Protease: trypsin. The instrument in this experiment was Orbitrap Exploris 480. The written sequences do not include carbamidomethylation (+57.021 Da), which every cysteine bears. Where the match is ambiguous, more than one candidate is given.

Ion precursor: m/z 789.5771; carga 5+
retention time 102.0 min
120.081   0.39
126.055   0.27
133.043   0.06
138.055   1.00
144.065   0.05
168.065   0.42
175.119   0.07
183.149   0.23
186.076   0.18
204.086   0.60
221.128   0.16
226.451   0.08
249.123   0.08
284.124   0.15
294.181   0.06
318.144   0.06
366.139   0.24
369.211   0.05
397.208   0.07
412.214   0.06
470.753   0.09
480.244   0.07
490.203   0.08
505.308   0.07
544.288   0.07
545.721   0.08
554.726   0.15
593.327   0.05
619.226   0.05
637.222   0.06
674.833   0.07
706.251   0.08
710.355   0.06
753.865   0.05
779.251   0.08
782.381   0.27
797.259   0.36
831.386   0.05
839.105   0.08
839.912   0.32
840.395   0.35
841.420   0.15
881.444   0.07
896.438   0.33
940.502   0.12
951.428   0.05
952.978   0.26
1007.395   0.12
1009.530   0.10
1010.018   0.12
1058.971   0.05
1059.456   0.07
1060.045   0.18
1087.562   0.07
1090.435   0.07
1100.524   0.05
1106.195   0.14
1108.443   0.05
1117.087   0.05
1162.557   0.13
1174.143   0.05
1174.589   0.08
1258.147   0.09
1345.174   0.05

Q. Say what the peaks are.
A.
- 175.119: y1 +R
- 505.308: y4 +TTK
- 881.444: y7 +NFD
- 1162.557: y10 +GSH
- 674.833: y12²⁺ +SV
- 710.355: y13²⁺ +A
- 753.865: y14²⁺ +S
- 782.381: y15²⁺ +G
- 896.438: y17²⁺ +LD
- 952.978: y18²⁺ +L
- 1009.530: y19²⁺ +I
- 1060.045: y20²⁺ +T
- 1258.147: y24²⁺
- 839.105: y24³⁺
- 1345.174: y26²⁺ +SS
- 637.222: b5
- 797.259: b6 +C
- 1007.395: b8 +PI
- 1108.443: b9 +T
- 831.386: y16-NH3²⁺
- 619.226: b5-H2O
- 779.251: b6-H2O
- 1090.435: b9-H2O
- 133.043: a1
- 284.124: PAD internal
- 397.208: PADI internal
- 120.081: imm(F)

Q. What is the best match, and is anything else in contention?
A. CPDYTCPITFSSPADITILLDGSASVGSHNFDTTKR
Estimated confidence: 0.99
Also possible: none

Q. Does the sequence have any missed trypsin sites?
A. Missed after K35; count 1.